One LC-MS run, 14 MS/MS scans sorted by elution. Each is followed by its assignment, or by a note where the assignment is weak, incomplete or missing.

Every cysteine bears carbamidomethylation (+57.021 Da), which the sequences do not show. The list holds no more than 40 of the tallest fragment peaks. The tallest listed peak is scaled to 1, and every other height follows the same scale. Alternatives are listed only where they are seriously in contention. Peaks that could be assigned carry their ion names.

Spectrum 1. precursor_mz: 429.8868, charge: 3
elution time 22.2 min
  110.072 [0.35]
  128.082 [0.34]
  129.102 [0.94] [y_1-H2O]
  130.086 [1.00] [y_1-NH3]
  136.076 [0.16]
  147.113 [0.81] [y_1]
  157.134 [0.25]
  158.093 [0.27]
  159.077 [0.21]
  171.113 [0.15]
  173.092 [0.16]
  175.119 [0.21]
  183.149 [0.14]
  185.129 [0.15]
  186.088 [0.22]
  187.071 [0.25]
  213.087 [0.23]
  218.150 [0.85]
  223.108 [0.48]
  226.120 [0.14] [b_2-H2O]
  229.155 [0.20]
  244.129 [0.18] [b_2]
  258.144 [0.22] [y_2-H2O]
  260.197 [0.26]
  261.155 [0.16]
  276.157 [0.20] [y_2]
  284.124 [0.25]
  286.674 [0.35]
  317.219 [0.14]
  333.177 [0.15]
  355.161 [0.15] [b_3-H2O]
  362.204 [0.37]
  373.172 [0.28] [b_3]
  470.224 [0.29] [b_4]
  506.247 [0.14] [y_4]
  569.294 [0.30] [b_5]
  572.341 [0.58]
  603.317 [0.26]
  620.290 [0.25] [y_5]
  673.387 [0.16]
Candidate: KDEPVVNTEEK
Conf.: confident
Observed mass: 1286.639 Da; Residues whose order the peaks leave open: K1-D2, T8-E9

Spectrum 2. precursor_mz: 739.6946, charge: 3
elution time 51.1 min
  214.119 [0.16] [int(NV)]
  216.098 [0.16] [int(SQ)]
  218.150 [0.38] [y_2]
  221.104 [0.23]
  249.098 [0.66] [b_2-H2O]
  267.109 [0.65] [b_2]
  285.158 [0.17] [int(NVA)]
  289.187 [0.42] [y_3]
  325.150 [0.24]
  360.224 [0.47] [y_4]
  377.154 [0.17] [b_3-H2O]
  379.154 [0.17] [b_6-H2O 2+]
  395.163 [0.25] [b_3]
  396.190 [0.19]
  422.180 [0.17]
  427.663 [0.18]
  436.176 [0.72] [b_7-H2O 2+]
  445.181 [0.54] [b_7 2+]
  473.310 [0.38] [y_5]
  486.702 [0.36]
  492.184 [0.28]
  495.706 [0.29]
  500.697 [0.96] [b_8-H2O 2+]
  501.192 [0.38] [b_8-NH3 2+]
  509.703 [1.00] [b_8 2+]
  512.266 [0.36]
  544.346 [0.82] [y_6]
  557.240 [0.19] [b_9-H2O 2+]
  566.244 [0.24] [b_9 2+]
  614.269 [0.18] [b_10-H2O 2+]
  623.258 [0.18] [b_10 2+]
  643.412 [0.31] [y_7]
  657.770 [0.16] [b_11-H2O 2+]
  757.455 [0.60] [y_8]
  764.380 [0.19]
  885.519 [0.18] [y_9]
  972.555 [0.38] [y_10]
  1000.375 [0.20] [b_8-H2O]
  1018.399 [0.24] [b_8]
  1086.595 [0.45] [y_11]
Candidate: EHQEHNNELNSQNVALAAAK
Conf.: confident
Observed mass: 2216.062 Da; Residues whose order the peaks leave open: E1-H2, E4-N7, A19-K20

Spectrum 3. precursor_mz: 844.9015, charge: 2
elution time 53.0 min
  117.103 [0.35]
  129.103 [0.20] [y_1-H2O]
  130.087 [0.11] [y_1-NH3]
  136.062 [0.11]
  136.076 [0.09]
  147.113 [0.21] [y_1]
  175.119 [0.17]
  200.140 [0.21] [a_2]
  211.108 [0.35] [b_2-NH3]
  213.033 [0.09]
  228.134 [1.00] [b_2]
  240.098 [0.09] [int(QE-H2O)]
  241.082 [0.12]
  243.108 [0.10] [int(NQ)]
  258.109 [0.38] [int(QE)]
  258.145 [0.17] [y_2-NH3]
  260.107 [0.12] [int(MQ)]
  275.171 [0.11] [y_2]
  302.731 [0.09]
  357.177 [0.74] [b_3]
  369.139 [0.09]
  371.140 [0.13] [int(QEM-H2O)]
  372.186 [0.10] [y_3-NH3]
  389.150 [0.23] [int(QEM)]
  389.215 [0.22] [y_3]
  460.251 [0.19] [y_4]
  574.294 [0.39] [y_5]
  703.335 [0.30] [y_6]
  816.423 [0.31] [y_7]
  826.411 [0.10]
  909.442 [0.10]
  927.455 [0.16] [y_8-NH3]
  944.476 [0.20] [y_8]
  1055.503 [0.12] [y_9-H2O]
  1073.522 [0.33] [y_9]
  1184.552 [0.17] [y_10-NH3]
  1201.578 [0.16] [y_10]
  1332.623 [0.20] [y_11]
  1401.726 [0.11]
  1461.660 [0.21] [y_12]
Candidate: VQEMQEQLENANQK
Conf.: confident
Observed mass: 1687.788 Da; Residues whose order the peaks leave open: V1-Q2

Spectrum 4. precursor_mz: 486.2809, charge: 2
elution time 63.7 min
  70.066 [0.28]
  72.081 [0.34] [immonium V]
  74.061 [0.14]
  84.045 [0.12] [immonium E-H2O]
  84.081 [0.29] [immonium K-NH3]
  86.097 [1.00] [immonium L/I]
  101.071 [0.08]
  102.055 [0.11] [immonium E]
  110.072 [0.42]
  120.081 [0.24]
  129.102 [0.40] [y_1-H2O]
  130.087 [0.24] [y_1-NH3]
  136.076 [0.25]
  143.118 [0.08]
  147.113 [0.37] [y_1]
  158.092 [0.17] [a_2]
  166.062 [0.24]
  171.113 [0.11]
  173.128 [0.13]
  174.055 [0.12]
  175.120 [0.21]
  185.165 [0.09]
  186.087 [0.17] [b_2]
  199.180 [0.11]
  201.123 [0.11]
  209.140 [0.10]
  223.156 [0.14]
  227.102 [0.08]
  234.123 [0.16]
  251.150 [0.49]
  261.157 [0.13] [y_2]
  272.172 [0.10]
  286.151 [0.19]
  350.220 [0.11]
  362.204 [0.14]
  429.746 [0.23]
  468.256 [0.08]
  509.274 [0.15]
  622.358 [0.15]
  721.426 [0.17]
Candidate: NAVIAELNK
Conf.: likely
Observed mass: 970.547 Da

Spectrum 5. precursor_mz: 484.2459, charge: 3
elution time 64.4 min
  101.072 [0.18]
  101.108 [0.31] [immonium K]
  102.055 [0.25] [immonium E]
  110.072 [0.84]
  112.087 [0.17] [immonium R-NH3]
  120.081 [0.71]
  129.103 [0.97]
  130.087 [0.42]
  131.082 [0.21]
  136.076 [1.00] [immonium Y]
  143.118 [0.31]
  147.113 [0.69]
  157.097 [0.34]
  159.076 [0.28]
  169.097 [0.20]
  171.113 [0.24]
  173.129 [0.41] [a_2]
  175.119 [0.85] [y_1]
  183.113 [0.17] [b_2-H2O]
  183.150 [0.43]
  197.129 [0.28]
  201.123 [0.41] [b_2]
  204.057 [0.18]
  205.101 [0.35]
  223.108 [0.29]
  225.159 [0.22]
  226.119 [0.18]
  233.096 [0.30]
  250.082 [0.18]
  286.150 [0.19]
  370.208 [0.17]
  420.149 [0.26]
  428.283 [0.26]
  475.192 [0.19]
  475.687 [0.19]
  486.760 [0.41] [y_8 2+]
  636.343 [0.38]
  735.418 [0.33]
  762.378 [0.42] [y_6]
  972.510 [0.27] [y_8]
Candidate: LSYDPIDETNKR
Conf.: probable
Observed mass: 1449.716 Da; Residues whose order the peaks leave open: L1-S2, Y3-D4, P5-I6, D7-K11

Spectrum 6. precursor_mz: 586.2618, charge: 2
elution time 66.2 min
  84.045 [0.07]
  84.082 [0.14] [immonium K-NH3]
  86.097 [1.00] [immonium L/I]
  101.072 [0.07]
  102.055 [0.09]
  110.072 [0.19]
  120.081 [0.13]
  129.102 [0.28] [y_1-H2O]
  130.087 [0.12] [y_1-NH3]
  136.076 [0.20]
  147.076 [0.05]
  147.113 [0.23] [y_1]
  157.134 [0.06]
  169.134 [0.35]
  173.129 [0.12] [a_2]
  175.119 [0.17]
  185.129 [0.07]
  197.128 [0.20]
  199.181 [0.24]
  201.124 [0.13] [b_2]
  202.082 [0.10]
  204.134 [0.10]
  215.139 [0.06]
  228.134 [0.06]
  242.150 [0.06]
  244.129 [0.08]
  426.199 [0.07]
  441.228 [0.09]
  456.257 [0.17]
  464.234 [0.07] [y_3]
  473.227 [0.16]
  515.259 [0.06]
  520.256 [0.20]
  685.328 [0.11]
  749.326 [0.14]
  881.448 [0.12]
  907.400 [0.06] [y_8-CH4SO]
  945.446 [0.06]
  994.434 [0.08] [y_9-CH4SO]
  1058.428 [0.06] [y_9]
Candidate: ISGSM[Oxidation]TDWMK
Conf.: probable
Observed mass: 1170.509 Da; Residues whose order the peaks leave open: G3-D7, W8-M9

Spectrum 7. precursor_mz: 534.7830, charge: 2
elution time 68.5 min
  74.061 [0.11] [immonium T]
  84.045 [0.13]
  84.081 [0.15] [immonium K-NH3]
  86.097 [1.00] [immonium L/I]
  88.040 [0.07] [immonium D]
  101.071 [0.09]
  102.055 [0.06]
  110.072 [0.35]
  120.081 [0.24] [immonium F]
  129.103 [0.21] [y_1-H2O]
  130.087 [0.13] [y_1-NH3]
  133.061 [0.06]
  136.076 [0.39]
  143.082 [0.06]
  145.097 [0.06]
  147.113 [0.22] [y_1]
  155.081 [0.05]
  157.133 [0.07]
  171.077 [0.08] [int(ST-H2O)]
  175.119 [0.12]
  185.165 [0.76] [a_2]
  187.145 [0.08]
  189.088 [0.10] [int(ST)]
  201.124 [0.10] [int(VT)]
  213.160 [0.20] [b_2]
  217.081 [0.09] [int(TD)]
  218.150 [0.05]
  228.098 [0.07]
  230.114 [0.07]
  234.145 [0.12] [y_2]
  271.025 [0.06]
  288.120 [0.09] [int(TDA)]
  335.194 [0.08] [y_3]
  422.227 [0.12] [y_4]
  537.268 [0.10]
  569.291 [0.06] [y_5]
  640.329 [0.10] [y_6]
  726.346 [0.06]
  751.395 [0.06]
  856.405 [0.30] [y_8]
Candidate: LVTDAFSTSK
Conf.: confident
Observed mass: 1067.551 Da; Residues whose order the peaks leave open: L1-V2, T3-D4

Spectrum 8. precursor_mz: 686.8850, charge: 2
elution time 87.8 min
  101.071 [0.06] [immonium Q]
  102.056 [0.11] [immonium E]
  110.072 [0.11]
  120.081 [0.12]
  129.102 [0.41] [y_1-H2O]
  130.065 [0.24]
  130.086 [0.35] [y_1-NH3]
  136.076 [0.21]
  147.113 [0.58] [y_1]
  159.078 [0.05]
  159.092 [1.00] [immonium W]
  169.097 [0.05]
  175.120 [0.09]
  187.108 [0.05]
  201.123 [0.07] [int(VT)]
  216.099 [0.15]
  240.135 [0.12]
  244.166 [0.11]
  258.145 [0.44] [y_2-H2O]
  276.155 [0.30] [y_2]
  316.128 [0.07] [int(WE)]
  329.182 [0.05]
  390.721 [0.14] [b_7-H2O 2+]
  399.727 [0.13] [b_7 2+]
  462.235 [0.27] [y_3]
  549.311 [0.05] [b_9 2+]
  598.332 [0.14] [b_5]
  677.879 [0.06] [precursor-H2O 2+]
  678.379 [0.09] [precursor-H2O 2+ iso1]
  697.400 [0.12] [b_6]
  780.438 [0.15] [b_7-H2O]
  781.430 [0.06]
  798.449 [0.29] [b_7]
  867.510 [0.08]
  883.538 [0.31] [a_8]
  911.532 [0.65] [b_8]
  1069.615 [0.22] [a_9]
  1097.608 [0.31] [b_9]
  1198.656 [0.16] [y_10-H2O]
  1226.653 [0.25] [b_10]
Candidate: RIQAEVTLWEK
Conf.: confident
Observed mass: 1371.755 Da; Residues whose order the peaks leave open: R1-E5

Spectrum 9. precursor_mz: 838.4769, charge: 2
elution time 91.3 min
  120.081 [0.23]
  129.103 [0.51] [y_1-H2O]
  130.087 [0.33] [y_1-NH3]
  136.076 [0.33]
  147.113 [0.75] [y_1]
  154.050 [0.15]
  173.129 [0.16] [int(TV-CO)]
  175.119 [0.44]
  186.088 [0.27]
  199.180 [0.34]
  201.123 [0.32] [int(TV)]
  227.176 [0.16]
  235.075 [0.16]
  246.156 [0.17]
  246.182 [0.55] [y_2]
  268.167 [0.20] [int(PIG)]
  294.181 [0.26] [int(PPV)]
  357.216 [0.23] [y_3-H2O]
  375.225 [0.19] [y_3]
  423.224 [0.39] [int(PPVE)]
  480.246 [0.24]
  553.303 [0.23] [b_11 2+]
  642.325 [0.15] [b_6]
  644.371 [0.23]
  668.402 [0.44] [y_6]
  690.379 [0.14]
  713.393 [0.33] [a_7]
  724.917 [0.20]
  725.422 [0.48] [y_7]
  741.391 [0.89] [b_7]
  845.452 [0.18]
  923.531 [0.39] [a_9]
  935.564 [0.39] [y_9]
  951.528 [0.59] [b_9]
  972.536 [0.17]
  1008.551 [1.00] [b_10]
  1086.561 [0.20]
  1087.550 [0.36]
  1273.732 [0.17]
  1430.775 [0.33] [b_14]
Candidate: RAPESTVPIGPPVEVK
Conf.: confident
Observed mass: 1674.939 Da; Residues whose order the peaks leave open: R1-T6, P8-I9, P12-V13

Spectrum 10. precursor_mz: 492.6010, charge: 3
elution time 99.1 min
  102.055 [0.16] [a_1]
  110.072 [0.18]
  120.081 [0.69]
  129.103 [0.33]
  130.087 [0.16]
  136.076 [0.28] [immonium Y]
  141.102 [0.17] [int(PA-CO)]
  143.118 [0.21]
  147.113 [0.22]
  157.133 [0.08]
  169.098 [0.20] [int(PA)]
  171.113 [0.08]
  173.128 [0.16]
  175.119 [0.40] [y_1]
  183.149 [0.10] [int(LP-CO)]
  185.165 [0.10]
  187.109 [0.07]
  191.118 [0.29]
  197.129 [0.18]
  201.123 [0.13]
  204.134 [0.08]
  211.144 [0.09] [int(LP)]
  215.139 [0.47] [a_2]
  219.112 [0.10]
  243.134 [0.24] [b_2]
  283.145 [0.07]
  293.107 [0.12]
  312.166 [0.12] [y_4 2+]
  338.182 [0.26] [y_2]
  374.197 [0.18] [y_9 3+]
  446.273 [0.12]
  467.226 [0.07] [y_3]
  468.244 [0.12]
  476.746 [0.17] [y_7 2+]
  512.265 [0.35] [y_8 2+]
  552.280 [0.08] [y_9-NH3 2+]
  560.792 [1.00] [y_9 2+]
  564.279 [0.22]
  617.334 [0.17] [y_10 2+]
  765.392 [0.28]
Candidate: ELLPALTDREYR
Conf.: confident
Observed mass: 1474.781 Da; Residues whose order the peaks leave open: E1-L2, L6-D8

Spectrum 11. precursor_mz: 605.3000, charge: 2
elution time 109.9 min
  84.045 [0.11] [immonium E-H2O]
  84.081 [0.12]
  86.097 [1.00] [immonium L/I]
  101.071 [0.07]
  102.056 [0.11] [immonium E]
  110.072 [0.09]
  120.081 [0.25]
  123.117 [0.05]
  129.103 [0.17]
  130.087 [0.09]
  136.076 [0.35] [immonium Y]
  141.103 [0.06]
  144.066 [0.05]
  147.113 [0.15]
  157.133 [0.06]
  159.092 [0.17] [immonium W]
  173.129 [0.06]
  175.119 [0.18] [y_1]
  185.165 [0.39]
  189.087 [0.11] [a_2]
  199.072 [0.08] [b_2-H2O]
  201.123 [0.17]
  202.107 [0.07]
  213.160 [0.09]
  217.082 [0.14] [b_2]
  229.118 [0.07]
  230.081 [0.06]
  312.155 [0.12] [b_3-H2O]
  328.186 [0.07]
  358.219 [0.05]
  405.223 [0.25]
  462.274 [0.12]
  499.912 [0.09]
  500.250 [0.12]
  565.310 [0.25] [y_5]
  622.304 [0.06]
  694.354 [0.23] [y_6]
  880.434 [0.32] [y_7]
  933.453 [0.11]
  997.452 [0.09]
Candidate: DTIWEGGLYR
Conf.: confident
Observed mass: 1208.585 Da; Residues whose order the peaks leave open: D1-T2, G6-Y9

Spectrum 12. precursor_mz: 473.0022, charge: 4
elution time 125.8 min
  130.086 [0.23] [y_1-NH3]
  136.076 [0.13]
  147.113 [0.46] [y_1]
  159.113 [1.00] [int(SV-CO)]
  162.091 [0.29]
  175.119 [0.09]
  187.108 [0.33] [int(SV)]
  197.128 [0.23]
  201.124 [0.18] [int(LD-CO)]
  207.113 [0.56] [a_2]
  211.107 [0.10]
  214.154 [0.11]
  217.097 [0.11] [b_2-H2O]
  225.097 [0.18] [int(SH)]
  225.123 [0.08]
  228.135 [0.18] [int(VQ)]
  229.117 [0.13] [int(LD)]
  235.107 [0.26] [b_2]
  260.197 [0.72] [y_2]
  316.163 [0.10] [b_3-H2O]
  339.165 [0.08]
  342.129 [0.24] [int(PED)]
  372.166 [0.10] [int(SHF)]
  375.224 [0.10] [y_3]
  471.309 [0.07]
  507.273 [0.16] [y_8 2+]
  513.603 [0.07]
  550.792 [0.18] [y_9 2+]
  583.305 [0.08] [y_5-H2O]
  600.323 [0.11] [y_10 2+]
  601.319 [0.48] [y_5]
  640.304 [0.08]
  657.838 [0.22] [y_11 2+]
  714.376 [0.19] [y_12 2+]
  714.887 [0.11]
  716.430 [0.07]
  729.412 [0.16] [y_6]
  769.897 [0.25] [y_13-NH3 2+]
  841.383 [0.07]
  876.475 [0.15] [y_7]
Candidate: FSVQLDVSHFKPEDLK
Conf.: confident
Observed mass: 1887.980 Da; Residues whose order the peaks leave open: F1-S2, V3-Q4, P12-E13

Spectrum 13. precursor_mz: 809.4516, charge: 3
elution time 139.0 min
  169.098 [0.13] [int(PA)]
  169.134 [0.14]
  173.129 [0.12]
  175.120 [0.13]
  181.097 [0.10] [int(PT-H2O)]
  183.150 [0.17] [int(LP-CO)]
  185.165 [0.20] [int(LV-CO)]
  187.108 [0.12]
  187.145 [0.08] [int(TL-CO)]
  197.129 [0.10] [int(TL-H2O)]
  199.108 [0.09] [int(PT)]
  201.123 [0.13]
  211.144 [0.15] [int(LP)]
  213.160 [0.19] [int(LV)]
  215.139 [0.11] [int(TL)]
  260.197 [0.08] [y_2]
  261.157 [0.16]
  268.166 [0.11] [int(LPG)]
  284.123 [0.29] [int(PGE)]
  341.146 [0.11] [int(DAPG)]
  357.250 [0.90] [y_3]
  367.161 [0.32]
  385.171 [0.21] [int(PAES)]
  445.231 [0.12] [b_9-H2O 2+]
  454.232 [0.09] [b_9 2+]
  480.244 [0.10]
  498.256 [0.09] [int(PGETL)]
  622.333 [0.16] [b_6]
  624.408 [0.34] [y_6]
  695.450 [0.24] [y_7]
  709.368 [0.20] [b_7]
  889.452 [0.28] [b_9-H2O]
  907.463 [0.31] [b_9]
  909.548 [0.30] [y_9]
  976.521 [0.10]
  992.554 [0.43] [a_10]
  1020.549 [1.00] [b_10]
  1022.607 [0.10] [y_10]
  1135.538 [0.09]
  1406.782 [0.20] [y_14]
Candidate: RPAPAESPTLPGETLVDAPGIPLK
Conf.: probable
Observed mass: 2425.333 Da; Residues whose order the peaks leave open: R1-E6, P8-T9, P11-T14, V16-D17, P19-I21, L23-K24

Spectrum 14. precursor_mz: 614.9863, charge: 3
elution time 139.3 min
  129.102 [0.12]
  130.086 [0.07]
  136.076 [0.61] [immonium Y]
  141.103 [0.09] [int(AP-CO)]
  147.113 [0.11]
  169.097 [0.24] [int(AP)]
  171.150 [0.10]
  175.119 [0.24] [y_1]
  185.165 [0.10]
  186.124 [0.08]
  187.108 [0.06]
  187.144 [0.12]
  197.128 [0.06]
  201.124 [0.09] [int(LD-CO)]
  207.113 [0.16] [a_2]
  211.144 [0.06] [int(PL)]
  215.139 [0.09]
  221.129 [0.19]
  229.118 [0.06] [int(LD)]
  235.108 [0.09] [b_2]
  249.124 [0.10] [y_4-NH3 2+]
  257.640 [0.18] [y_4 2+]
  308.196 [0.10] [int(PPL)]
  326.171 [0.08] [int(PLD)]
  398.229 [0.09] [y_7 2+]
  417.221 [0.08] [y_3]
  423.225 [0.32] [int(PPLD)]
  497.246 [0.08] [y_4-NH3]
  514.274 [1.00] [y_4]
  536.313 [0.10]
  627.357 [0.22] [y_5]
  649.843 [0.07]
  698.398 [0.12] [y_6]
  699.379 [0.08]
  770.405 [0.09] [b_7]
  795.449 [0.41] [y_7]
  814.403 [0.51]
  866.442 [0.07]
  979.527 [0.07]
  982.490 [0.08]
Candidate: YAPPLDLYDPALPQNR
Conf.: confident
Observed mass: 1841.937 Da; Residues whose order the peaks leave open: Y1-A2, P3-L7, Y8-D9, Q14-N15

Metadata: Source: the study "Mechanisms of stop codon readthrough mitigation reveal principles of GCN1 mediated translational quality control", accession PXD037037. Organisms in this study: Caenorhabditis elegans and Homo sapiens. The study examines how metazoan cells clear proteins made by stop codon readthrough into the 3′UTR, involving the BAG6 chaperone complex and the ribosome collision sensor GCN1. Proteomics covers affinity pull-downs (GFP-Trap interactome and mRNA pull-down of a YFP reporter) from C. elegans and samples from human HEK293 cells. Digestion was done with trypsin. Peptides were fragmented with HCD and the spectra were recorded on Q Exactive HF.